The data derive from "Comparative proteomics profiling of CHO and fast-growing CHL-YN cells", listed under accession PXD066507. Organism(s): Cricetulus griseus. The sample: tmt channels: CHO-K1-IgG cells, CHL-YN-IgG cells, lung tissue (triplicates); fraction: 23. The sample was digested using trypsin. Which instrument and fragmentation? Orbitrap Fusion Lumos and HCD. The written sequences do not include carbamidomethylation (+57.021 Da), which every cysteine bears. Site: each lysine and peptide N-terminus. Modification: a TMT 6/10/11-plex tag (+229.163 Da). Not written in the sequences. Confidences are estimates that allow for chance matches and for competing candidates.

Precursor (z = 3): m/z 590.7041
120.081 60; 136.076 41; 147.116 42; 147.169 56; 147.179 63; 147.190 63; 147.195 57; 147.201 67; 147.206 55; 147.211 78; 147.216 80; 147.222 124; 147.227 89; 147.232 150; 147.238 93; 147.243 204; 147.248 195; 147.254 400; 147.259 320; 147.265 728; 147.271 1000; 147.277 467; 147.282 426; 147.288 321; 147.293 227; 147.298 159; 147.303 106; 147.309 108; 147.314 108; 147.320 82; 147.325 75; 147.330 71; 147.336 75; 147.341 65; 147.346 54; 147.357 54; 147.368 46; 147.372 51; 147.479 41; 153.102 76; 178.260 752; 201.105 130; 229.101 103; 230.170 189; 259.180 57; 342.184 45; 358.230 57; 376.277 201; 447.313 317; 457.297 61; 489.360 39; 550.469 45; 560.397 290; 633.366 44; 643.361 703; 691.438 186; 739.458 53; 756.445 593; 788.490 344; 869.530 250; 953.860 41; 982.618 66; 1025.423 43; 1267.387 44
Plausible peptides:
- QVADIILPMLAK | 0.99
Monoisotopic mass: 1769.0891 Da
Explained intensity: 29%
Bonds covered: 10 of 11
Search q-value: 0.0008
Matched peaks:
120.081 60 "none"; 136.076 41 "none"; 147.116 42 "none"; 147.169 56 "none"; 147.179 63 "none"; 147.190 63 "none"; 147.195 57 "none"; 147.201 67 "none"; 147.206 55 "none"; 147.211 78 "none"; 147.216 80 "none"; 147.222 124 "none"; 147.227 89 "none"; 147.232 150 "none"; 147.238 93 "none"; 147.243 204 "none"; 147.248 195 "none"; 147.254 400 "none"; 147.259 320 "none"; 147.265 728 "none"; 147.271 1000 "none"; 147.277 467 "none"; 147.282 426 "none"; 147.288 321 "none"; 147.293 227 "none"; 147.298 159 "none"; 147.303 106 "none"; 147.309 108 "none"; 147.314 108 "none"; 147.320 82 "none"; 147.325 75 "none"; 147.330 71 "none"; 147.336 75 "none"; 147.341 65 "none"; 147.346 54 "none"; 147.357 54 "none"; 147.368 46 "none"; 147.372 51 "none"; 147.479 41 "none"; 153.102 76 "none"; 178.260 752 "none"; 201.105 130 "none"; 229.101 103 "none"; 230.170 189 "cleaved tag"; 259.180 57 "none"; 342.184 45 "LPM internal"; 358.230 57 "b1"; 376.277 201 "y1"; 447.313 317 "y2"; 457.297 61 "b2"; 489.360 39 "none"; 550.469 45 "none"; 560.397 290 "y3"; 633.366 44 "none"; 643.361 703 "b4"; 691.438 186 "y4"; 739.458 53 "none"; 756.445 593 "b5"; 788.490 344 "y5"; 869.530 250 "b6"; 953.860 41 "none"; 982.618 66 "b7"; 1025.423 43 "none"; 1267.387 44 "none"